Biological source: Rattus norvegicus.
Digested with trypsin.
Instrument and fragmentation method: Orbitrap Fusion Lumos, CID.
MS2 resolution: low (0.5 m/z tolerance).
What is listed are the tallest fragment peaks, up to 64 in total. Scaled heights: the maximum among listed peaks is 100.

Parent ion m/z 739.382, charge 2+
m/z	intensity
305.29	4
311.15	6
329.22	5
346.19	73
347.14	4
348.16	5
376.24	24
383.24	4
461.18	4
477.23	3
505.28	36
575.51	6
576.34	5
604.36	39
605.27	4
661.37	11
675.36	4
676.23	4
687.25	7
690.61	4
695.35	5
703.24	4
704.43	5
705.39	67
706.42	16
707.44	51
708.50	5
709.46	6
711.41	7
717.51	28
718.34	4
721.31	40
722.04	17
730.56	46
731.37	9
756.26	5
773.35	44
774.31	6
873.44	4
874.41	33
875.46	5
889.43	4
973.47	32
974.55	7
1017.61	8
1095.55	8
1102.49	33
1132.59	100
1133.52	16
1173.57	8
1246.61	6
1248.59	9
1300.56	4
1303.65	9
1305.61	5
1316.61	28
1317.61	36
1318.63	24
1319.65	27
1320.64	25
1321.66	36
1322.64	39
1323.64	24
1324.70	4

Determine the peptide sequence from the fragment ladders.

With m/z 739.382 and charge 2+, the precursor has a neutral mass of 1476.749 Da.

y series read C-terminus first; origin at water plus a proton (19.018):
y ion 346.19: +327.17 = an unread stretch
y ion 461.18: +114.99 = D
y ion 773.35: +312.17 = possibly R + R
y ion 874.41: +101.06 = T
y ion 973.47: +99.06 = V
y ion 1102.49: +129.02 = E
Gap between the last y ion and the whole peptide (MH+): 375.27 = A with the terminal +304.21

With a proton (1.007) as the starting point, the b ladder from the N-terminus reads:
b1 376.24: +375.23 = A with the terminal +304.21
b2 505.28: +129.04 = E
b3 604.36: +99.08 = V
b4 705.39: +101.03 = T
b6 889.43: +184.04 = maybe A + L/I, or P + S; order not shown
b7 1017.61: +128.18 = Q
b8 1132.59: +114.98 = D
b10 1303.65: +171.06 = maybe G + N; order not shown
MH+ minus water minus the last b ion: 156.10 = R

The steps fix [TMTpro]-AEVT<184.04>QD<171.06>R, where a mass stands for residues that they leave open.

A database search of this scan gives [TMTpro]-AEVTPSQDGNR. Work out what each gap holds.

PS accounts for the 184.04 gap (calc. 184.085).
GN accounts for the 171.06 gap (calc. 171.064).
Whole peptide: calculated 1476.749 Da, measured 1476.749.

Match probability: 0.99
Labelled peaks: 346.19 [y(3)]; 461.18 [y(4)]; 773.35 [y(7)]; 874.41 [y(8)]; 973.47 [y(9)]; 1102.49 [y(10)]; 376.24 [b(1)]; 505.28 [b(2)]; 604.36 [b(3)]; 705.39 [b(4)]; 889.43 [b(6)]; 1017.61 [b(7)]; 1132.59 [b(8)]; 1303.65 [b(10)]; 329.22 [y(3)-NH3]; 756.26 [y(7)-NH3]; 348.16 [a(1)]; 477.23 [a(2)]; 730.56 [precursor-H2O++]; 605.27 [b(3) isotope]; 706.42 [b(4) isotope]; 774.31 [y(7) isotope]; 875.46 [y(8) isotope]; 974.55 [y(9) isotope]; 1133.52 [b(8) isotope]